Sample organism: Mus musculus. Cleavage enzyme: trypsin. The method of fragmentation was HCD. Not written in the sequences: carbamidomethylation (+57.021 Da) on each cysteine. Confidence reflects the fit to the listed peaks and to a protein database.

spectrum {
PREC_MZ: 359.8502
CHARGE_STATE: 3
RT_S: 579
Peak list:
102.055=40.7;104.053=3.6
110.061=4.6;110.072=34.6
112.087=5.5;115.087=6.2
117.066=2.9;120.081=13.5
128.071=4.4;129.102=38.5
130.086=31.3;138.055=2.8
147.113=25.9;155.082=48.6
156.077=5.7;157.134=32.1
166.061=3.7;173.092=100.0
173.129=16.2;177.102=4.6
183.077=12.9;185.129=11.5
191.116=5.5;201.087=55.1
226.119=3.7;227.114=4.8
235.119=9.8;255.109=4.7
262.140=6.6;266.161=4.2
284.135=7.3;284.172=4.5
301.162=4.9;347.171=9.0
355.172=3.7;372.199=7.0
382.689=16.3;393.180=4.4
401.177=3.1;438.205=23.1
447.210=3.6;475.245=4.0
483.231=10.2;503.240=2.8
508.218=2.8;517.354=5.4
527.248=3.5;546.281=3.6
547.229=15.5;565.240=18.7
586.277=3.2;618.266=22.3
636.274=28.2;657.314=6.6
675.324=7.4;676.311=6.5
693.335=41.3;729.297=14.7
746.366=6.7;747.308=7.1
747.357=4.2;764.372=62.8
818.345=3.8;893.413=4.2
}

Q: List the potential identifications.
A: IAEAGSRMDK, 0.99

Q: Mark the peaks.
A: 102.06 Imm-E | 104.05 Imm-M | 112.09 Imm-R-NH3 | 129.10 y1-H2O | 130.09 y1-NH3 | 147.11 y1 | 157.13 a2 | 185.13 b2 | 262.14 y2 | 301.16 GSR internal | 347.17 y6^2 | 372.20 AGSR internal | 382.69 y7^2 | 393.18 y3 | 438.21 y8-H2O^2 | 447.21 y8^2 | 675.32 y6-H2O | 676.31 y6-NH3 | 693.34 y6 | 746.37 y7-H2O | 764.37 y7 | 893.41 y8

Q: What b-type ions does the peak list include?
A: b2.

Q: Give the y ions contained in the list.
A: y1, y2, y3, y6, y7 and y8.

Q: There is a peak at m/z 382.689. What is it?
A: m/z 382.689 represents y7^2, namely the last 7 residues (AGSRMDK), charge 2+.